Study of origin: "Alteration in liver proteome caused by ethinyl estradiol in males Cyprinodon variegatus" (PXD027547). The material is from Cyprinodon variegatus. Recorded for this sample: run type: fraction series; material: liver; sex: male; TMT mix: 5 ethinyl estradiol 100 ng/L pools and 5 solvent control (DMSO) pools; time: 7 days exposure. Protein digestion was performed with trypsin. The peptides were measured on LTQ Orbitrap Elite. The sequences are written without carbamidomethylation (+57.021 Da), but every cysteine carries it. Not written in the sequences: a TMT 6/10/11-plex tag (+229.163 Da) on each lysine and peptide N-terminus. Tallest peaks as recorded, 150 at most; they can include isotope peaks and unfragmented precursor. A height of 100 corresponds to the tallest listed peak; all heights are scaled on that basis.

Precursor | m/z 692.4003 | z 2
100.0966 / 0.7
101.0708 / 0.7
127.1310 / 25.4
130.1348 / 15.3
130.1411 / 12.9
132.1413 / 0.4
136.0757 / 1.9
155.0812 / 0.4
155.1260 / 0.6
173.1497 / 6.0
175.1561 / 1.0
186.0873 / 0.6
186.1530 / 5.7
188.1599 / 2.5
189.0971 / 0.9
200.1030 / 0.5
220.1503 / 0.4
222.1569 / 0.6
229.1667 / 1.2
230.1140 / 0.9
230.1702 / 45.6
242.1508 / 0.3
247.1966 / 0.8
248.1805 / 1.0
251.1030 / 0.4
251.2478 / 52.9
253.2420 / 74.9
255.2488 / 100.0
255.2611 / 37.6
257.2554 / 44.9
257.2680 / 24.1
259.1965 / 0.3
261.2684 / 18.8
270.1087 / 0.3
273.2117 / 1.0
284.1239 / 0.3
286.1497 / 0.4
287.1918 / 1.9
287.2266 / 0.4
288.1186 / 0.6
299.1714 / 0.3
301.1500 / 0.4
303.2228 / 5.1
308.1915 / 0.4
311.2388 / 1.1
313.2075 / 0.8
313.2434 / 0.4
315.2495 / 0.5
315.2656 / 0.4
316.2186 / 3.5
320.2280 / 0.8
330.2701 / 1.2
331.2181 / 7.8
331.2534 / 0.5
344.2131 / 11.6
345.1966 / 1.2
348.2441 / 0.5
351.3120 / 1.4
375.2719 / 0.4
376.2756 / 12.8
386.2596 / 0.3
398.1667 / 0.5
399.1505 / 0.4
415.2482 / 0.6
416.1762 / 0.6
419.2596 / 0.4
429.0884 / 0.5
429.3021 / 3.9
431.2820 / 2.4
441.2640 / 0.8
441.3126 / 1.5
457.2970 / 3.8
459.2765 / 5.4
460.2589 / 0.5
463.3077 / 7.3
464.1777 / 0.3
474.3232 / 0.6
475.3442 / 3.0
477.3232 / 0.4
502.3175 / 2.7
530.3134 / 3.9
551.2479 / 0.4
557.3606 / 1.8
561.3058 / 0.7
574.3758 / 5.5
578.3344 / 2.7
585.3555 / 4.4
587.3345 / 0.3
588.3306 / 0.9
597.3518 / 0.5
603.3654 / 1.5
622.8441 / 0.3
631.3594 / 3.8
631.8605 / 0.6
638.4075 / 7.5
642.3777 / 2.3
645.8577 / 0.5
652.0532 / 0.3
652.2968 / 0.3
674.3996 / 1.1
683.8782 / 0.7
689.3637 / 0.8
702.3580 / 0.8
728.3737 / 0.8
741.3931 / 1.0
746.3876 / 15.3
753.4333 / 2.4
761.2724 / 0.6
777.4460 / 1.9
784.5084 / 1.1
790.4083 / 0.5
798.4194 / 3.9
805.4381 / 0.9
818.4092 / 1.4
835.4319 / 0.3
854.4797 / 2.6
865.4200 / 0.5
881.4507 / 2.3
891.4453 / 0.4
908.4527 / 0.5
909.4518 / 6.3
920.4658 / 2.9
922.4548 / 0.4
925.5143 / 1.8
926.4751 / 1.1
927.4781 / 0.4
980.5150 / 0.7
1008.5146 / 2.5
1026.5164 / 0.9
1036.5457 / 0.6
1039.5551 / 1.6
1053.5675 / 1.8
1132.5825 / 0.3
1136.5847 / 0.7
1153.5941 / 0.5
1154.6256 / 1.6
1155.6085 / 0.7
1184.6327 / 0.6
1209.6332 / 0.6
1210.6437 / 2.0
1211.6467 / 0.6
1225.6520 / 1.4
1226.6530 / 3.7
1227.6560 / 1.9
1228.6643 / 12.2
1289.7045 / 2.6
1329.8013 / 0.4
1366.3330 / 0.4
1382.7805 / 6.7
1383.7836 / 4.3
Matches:
  TQATDYVK: fairly confident
PTMs: only the fixed ones | Molecular formula: C56[13C]8H104N12[15N]2O19 | Precursor mass error: +3.6 ppm | Intensity explained: 28% | Cleavages seen: 7 of 7 | Organism: Cyprinodon variegatus | Observed mass: 1382.786 Da | Order not fixed by the main ion series: none
Fragment assignments:
101.07  imm Q
127.13  reporter
130.13  reporter
130.14  reporter
136.08  imm Y
230.17  cleaved tag
303.22  a1
331.22  b1
376.28  y1
431.28  a2
441.26  b2-18
459.28  b2
475.34  y2
502.32  a3
530.31  b3
603.37  a4
631.36  b4
638.41  y3
683.88  parent-17(2+)
728.37  b5-18
746.39  b5
753.43  y4
854.48  y5
881.45  a6
891.45  b6-18
909.45  b6
925.51  y6
1008.51  b7
1036.55  y7-17
1053.57  y7
1383.78  parent